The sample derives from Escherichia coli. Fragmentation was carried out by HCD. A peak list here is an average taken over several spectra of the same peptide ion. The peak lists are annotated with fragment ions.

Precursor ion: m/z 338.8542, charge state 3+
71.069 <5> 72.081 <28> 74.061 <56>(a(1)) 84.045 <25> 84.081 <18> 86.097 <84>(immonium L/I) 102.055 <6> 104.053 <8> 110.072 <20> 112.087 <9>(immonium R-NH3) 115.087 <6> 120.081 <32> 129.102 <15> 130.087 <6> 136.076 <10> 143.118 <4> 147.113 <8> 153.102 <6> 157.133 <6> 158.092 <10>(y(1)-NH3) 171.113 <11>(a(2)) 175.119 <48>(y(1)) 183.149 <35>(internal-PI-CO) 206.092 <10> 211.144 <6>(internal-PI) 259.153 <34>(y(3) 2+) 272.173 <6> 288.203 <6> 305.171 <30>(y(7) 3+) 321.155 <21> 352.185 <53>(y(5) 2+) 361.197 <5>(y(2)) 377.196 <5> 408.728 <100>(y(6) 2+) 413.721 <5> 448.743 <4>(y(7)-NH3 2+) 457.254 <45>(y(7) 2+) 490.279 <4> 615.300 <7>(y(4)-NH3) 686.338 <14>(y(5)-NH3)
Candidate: TPIADRWR
Posterior probability: 99%
Theoretical neutral mass: 1013.5407 Da; Cleavages seen: 6 of 7; Protein match: UPF0301 protein YqgE (yqgE, P0A8W5); Protein positions: 160-167